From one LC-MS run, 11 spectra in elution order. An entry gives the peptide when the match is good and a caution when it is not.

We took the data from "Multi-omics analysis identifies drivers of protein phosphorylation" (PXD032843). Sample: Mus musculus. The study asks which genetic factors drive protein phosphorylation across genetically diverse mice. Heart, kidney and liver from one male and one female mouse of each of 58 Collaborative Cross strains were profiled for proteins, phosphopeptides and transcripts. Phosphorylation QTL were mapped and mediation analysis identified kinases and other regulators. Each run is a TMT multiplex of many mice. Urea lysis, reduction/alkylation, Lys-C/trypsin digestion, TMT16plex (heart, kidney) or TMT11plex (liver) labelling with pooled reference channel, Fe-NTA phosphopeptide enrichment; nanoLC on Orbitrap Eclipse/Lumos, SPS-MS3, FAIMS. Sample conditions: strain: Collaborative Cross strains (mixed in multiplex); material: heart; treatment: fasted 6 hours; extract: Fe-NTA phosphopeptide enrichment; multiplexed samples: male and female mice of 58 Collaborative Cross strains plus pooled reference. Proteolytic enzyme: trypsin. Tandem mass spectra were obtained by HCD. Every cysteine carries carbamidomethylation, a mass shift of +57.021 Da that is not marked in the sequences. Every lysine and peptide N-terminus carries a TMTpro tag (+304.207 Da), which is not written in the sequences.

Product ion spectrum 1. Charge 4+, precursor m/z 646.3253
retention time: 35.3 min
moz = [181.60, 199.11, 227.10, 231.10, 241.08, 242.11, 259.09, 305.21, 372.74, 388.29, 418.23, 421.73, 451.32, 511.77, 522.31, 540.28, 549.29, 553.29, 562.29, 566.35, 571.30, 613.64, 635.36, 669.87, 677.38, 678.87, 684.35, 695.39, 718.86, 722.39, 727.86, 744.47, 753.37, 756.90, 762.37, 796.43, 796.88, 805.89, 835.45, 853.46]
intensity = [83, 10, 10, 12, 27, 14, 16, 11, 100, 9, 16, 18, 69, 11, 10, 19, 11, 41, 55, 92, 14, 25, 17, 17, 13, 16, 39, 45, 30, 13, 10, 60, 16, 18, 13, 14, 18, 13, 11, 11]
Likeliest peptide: SRLT[Phospho]PTTPESSSTGTEDK (fair); alternatively S[Phospho]RLTPTTPESSSTGTEDK (speculative)
Peak labels for the leading candidate: 199.11 internal-PT; 227.10 internal-PE; 231.10 internal-TE; 305.21 cleaved tag; 372.74 b4-H3PO4++; 418.23 y5-H2O++; 421.73 b4++; 451.32 y1; 511.77 b6-H2O++; 522.31 b7-H3PO4++; 562.29 b7-H2O++; 566.35 y2; 571.30 b7++; 635.36 b9-H3PO4++; 677.38 y3-H2O; 678.87 b10-H3PO4++; 684.35 b9++; 695.39 y3; 718.86 b10-H2O++; 722.39 b11-H3PO4++; 727.86 b10++; 744.47 b4-H3PO4; 762.37 b11-H2O++; 796.43 y4; 805.89 b12-H2O++; 835.45 y5-H2O; 853.46 y5

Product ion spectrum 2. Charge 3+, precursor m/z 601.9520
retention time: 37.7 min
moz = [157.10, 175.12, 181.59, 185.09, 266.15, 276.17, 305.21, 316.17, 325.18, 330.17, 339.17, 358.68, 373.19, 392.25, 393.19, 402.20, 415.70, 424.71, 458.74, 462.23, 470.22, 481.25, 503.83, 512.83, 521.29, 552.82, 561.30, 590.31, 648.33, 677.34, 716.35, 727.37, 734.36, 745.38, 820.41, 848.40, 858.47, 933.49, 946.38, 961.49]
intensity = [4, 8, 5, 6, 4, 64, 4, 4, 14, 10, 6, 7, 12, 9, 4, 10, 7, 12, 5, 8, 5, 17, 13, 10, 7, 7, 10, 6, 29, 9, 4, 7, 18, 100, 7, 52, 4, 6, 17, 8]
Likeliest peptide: SES[Phospho]SGNLPSVADTR (fair); alternatively SESS[Phospho]GNLPSVADTR (speculative)
Peak labels for the leading candidate: 157.10 internal-PS-CO; 175.12 y1; 185.09 internal-PS; 276.17 y2; 305.21 cleaved tag; 373.19 y7++; 392.25 b1; 462.23 y4; 470.22 internal-PSVAD; 521.29 b2; 561.30 y5; 590.31 b3-H3PO4; 648.33 y6; 677.34 b4-H3PO4; 727.37 y7-H2O; 734.36 b5-H3PO4; 745.38 y7; 848.40 b6-H3PO4; 858.47 y8; 946.38 b6; 961.49 b7-H3PO4

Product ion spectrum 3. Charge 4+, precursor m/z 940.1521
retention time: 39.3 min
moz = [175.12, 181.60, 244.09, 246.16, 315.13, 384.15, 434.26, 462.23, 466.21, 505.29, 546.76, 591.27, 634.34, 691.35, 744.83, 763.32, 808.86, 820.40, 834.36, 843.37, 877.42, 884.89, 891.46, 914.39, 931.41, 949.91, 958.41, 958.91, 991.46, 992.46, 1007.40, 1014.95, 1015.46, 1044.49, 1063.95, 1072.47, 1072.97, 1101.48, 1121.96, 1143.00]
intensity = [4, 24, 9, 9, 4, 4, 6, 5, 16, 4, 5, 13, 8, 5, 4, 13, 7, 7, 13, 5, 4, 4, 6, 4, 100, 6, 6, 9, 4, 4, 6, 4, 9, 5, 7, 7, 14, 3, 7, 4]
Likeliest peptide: EAEGEGNTGSDHQS[Phospho]TELDGTQDAIPAGDESEAR (good); alternatively EAEGEGNTGSDHQST[Phospho]ELDGTQDAIPAGDESEAR (speculative)
Theoretical neutral mass: 3756.5833 Da
Peak labels for the leading candidate: 175.12 y1; 244.09 internal-QD; 246.16 y2; 315.13 internal-QDA; 434.26 b1; 462.23 y4; 466.21 y9++; 505.29 b2; 591.27 y5; 634.34 b3; 691.35 b4; 744.83 b12++; 763.32 y7; 808.86 b13++; 820.40 b5; 834.36 y8; 843.37 b14-H3PO4++; 877.42 b6; 914.39 y9-NH3; 931.41 y9; 958.41 b16-H3PO4++; 958.91 b16-H3PO4++ isotope; 991.46 b7; 992.46 b7 isotope; 1007.40 b16++; 1014.95 b17-H3PO4++; 1015.46 b17-H3PO4++ isotope; 1044.49 y10; 1063.95 b17++; 1072.47 b18-H3PO4++; 1072.97 b18-H3PO4++ isotope

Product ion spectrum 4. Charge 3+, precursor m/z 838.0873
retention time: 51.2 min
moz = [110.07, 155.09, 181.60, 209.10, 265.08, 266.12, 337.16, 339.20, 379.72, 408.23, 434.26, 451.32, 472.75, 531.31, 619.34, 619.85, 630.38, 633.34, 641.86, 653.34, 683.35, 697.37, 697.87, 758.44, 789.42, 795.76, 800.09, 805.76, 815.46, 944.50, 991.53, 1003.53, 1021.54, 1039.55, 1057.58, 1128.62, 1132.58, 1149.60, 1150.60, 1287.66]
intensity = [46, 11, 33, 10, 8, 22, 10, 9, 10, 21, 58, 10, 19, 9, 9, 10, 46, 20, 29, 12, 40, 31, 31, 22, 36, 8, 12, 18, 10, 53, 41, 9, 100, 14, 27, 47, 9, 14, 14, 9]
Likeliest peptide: EPVQGEIAHQPLQPTGPS[Phospho]SR (tentative); alternatively EPVQGEIAHQPLQPTGPSS[Phospho]R (speculative); alternatively EPVQGEIAHQPLQPT[Phospho]GPSSR (speculative)
Peak labels for the leading candidate: 110.07 H immonium; 209.10 internal-AH; 266.12 internal-HQ; 337.16 internal-AHQ; 339.20 internal-QPL; 434.26 b1; 531.31 b2; 630.38 b3; 633.34 b9++; 683.35 y7-H3PO4; 697.37 b10++; 697.87 b10++ isotope; 758.44 b4; 815.46 b5; 944.50 b6; 1021.54 y10-H3PO4; 1057.58 b7; 1128.62 b8; 1149.60 y11-H3PO4; 1150.60 y11-H3PO4 isotope

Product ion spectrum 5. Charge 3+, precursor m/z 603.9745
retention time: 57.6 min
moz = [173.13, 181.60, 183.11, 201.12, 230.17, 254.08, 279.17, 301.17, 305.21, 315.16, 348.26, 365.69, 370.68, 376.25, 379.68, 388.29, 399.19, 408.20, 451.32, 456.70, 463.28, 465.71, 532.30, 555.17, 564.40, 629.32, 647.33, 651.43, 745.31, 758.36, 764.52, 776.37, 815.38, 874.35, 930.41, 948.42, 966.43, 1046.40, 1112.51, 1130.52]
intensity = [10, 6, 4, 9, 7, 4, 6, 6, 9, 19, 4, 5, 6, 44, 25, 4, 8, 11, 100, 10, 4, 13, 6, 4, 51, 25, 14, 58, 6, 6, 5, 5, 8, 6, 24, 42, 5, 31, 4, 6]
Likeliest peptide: ASS[Phospho]DEGDLSLK (firm)
Theoretical neutral mass: 1808.9054 Da
Peak labels: 173.13 internal-LS-CO; 183.11 internal-LS-H2O; 201.12 internal-LS; 305.21 cleaved tag; 348.26 a1; 376.25 b1; 451.32 y1; 463.28 b2; 532.30 b3-H3PO4; 564.40 y2; 647.33 b4-H3PO4; 651.43 y3; 745.31 b4; 764.52 y4; 776.37 b5-H3PO4; 874.35 b5; 948.42 b7-H3PO4; 1046.40 b7

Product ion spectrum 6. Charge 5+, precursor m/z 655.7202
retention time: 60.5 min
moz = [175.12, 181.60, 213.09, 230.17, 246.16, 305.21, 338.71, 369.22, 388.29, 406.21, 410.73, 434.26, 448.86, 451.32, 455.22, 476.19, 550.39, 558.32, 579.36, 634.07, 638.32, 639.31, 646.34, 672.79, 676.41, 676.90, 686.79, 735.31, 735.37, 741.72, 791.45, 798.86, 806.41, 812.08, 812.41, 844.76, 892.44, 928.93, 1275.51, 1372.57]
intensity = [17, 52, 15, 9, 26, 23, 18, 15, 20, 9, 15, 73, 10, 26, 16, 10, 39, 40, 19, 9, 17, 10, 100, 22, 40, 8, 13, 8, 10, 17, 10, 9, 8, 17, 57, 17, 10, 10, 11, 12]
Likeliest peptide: EPDPPDDRDAS[Phospho]DVEDEKPPLPPR (good)
Theoretical neutral mass: 3273.5688 Da
Peak labels: 175.12 y1; 305.21 cleaved tag; 338.71 y6++; 369.22 y3; 434.26 b1; 579.36 y5; 646.34 b3; 676.41 y6; 676.90 y9++; 798.86 b12-H3PO4++

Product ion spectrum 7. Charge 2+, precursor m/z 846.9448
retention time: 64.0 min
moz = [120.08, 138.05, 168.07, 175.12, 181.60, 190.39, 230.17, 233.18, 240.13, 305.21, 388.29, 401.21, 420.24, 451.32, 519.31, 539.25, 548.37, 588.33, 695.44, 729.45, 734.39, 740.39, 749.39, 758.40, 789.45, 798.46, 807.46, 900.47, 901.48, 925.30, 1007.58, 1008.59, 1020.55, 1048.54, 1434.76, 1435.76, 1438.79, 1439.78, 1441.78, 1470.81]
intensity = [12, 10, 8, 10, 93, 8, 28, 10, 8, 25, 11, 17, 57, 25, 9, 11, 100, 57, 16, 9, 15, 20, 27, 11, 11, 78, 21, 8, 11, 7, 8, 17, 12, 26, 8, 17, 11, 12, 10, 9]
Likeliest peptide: DVS[Phospho]PSQFPK (firm)
Theoretical neutral mass: 1691.8781 Da
Peak labels: 120.08 F immonium; 305.21 cleaved tag; 420.24 b1; 451.32 y1; 519.31 b2; 548.37 y2; 588.33 b3-H3PO4; 695.44 y3; 900.47 b6-H3PO4; 1007.58 y6

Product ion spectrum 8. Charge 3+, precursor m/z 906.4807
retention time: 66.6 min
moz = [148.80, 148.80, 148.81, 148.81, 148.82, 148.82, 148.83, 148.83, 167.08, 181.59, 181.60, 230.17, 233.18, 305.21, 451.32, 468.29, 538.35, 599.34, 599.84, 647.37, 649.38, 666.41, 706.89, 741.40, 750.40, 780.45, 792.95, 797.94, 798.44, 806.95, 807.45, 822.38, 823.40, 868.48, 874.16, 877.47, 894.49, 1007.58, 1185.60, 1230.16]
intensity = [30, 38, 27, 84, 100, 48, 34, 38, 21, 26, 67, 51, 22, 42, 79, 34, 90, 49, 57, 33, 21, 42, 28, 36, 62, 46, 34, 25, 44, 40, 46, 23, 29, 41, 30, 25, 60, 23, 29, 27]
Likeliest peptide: KES[Phospho]FDSQSLINNQSK (firm)
Theoretical neutral mass: 2716.4255 Da
Peak labels: 305.21 cleaved tag; 451.32 y1; 468.29 b3-H3PO4++; 538.35 y2; 599.34 b5-H3PO4++; 599.84 b5-H3PO4++ isotope; 649.38 y3-NH3; 666.41 y3; 706.89 b7-H3PO4++; 750.40 b8-H3PO4++; 780.45 y4; 806.95 b9-H3PO4++; 807.45 b9-H3PO4++ isotope; 877.47 y5-NH3; 894.49 y5; 1007.58 y6

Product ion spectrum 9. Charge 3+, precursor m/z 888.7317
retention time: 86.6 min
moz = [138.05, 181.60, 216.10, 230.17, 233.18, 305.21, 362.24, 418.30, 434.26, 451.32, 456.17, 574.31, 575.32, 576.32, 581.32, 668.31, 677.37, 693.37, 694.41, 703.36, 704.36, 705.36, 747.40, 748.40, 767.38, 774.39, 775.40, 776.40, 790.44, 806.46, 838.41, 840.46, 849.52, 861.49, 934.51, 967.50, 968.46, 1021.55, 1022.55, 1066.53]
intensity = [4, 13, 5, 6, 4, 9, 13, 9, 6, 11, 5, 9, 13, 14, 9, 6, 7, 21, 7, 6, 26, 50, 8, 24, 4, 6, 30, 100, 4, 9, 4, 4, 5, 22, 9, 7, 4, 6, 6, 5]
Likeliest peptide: LCSDQSLNTMVEAVGS[Phospho]HEM[Oxidation]R (speculative); alternatively LCS[Phospho]DQSLNTM[Oxidation]VEAVGSHEMR (speculative); alternatively LCS[Phospho]DQSLNTMVEAVGSHEM[Oxidation]R (speculative); alternatively SPSES[Phospho]MEPLDSDYFEDK (speculative)
Peak labels for the leading candidate: 305.21 cleaved tag; 418.30 b1; 456.17 y7++

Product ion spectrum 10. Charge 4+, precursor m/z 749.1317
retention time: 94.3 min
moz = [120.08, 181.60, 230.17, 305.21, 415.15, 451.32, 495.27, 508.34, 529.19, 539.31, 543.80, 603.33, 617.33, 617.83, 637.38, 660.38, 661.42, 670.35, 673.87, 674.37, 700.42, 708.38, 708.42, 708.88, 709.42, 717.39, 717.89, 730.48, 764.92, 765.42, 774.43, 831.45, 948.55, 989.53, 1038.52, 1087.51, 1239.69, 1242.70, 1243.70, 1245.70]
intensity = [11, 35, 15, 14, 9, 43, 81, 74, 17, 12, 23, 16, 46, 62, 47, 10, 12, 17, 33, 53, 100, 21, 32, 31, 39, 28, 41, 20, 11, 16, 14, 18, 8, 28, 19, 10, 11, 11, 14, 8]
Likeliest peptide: RPAASSDPFLS[Phospho]LNSTEDLAEGK (tentative); alternatively RPAASSDPFLSLNS[Phospho]TEDLAEGK (speculative); alternatively RPAASSDPFLSLNST[Phospho]EDLAEGK (speculative)
Peak labels for the leading candidate: 120.08 F immonium; 305.21 cleaved tag; 451.32 y1; 495.27 b7++; 508.34 y2; 543.80 b8++; 617.33 b9++; 617.83 b9++ isotope; 637.38 y3; 673.87 b10++; 674.37 b10++ isotope; 708.38 b11-H3PO4++; 708.42 y4; 708.88 b11-H3PO4++ isotope; 764.92 b12-H3PO4++; 765.42 b12-H3PO4++ isotope; 989.53 b7

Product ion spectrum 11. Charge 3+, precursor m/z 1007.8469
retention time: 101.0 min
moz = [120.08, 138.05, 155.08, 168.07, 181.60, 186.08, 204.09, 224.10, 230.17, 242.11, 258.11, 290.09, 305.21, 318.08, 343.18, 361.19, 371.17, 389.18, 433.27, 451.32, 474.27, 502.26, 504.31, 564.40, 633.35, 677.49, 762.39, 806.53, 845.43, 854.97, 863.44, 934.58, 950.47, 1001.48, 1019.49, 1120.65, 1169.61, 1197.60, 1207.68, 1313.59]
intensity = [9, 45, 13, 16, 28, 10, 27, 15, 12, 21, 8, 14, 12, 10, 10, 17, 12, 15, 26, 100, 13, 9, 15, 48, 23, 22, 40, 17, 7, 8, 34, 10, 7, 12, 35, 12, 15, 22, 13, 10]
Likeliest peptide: QAEETSS[Phospho]PVPGSFLSGEQELIK (firm)
Theoretical neutral mass: 3020.5241 Da
Peak labels: 120.08 F immonium; 155.08 internal-PG; 224.10 internal-PGS-H2O; 242.11 internal-PGS; 258.11 internal-EQ; 305.21 cleaved tag; 389.18 internal-PGSF; 433.27 b1; 451.32 y1; 502.26 internal-PGSFL; 504.31 b2; 564.40 y2; 633.35 b3; 677.49 y3; 762.39 b4; 806.53 y4; 845.43 b5-H2O; 854.97 y13++; 863.44 b5; 934.58 y5; 950.47 b6; 1019.49 b7-H3PO4; 1120.65 y7; 1207.68 y8; 1313.59 b9